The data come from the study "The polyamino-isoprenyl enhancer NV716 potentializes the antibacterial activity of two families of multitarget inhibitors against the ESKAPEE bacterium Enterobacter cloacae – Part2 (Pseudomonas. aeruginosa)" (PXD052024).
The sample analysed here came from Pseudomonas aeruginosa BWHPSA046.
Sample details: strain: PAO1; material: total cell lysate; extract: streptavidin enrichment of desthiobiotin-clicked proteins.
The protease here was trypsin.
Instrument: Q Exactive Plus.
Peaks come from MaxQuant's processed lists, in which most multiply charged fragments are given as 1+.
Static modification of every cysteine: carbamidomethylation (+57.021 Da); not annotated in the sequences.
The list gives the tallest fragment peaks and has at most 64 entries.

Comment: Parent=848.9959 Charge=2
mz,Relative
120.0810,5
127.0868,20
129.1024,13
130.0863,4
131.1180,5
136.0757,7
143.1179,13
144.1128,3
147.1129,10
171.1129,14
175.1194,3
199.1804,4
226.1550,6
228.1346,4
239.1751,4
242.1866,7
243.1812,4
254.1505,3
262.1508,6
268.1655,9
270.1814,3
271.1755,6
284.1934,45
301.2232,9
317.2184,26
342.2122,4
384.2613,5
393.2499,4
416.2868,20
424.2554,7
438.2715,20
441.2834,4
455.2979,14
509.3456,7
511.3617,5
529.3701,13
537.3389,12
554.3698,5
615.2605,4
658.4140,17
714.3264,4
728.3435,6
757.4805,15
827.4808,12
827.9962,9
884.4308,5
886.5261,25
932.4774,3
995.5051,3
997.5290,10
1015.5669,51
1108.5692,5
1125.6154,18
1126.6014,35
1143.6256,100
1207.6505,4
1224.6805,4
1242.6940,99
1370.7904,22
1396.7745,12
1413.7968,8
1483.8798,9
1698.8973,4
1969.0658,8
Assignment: GIIK[Carbamyl]VQEEVEIVGIK (confidence 90%)
Mods: carbamylation on K4; Molecular formula: C76H133N19O24; Calculated monoisotopic mass: 1695.9771 Da; Error: +0.1 ppm; Bond coverage: 12 of 14; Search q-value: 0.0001; Source protein: Elongation factor Tu (tufA, P09591); Residues: 238-252; Taxon: Pseudomonas aeruginosa; Residues the ladder does not order: G1-I2, G13-I14
Annotated peaks: y10 at 1143.6256, y11 at 1242.6940, y9 at 1015.5669, b3 at 284.1934, y10-17 at 1126.6014, y3 at 317.2184, y8 at 886.5261, b4-17 at 438.2715, y4 at 416.2868, y10-18 at 1125.6154, y6 at 658.4140, y7 at 757.4805, b2 at 171.1129, b4 at 455.2979, y1-18 at 129.1024, a2 at 143.1179, y5 at 529.3701, y12-17 at 1396.7745, b5-17 at 537.3389, y1 at 147.1129, y12 at 1413.7968, y2-18 at 242.1866, K[Carbamyl]V internal at 271.1755, IK[Carbamyl]V internal at 384.2613, b5 at 554.3698, y11-18 at 1224.6805, K[Carbamyl]V-28 internal at 243.1812, y1-17 at 130.0863, VQ internal at 228.1346, IVG internal at 270.1814